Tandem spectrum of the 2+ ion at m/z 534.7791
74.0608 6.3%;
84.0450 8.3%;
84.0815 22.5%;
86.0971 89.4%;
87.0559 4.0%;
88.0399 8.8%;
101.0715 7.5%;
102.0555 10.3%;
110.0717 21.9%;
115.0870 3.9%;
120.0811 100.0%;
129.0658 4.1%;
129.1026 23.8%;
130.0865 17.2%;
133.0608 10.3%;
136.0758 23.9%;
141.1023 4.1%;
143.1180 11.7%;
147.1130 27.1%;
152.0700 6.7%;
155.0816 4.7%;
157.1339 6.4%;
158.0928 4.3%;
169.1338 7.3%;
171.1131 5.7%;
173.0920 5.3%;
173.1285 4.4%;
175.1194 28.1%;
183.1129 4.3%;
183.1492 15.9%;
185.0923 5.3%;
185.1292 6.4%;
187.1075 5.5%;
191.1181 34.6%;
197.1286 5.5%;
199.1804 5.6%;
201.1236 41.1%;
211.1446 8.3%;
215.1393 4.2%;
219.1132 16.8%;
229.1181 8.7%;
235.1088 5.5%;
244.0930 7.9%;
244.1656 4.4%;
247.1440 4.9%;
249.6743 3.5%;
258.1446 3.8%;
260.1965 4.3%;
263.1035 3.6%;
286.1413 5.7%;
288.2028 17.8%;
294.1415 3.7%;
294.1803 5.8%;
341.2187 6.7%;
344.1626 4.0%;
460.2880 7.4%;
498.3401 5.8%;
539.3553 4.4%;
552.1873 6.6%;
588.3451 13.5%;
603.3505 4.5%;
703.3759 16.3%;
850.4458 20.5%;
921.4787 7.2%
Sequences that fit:
1) FAFDQSVVR (99%)
PTMs: none
Formula: C49H73N13O14
Calculated monoisotopic mass: 1067.5400 Da
Backbone bonds with an ion: 6 of 8
Protein's organism: Caenorhabditis elegans
Neutral mass: 1067.544 Da
Order not fixed by the main ion series: S6-V8
Peak identities:
  84.0450 imm Q-NH3
  88.0399 imm D
  101.0715 imm Q
  120.0811 imm F
  158.0928 y1-NH3+
  175.1194 y1+
  191.1181 a2+
  219.1132 b2+
  460.2880 y4+
  588.3451 y5+
  703.3759 y6+
  850.4458 y7+
  921.4787 y8+

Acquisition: The study covers Caenorhabditis elegans and Homo sapiens. Digestion was done with trypsin. Setup: Q Exactive HF, HCD.